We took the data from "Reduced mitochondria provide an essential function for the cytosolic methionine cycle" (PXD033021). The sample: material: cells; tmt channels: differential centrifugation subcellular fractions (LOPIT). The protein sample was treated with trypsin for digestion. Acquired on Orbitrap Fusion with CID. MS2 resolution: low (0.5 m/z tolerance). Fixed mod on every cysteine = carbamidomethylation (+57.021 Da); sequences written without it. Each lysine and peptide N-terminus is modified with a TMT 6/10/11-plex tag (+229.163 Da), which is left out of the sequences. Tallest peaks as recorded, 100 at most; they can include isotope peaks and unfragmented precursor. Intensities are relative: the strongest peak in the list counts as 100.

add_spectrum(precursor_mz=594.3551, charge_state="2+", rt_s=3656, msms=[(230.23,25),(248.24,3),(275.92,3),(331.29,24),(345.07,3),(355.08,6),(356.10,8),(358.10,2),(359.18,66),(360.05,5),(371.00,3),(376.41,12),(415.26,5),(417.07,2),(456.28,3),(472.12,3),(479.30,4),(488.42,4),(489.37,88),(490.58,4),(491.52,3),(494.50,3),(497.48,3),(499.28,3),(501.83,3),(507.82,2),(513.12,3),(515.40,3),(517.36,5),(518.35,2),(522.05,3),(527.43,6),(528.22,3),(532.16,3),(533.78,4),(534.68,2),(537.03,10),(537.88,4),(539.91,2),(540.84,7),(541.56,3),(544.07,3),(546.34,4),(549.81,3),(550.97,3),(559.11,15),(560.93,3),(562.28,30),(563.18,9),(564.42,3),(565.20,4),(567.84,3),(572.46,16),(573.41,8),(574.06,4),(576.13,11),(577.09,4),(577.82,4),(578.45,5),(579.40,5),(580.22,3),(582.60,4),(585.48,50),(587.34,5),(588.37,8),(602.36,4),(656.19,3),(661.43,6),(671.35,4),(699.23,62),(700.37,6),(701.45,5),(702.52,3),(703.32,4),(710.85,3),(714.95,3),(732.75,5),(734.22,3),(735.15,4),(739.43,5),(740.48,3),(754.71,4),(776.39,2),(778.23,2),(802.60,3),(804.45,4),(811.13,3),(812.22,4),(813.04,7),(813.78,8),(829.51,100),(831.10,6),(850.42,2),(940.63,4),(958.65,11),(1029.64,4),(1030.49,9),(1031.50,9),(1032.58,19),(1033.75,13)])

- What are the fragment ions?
  a1 or y4^2 331.29, b1 359.18, b1+i 360.05, y1 376.41, b2 456.28, y2 489.37, a3 499.28, precursor-H2O^2 585.48, y3-NH3 587.34, y4 661.43, b5 699.23, b5+i 700.37, y6 829.51

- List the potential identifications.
  EPAGDLK
Estimated confidence: 0.85

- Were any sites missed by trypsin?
  Zero.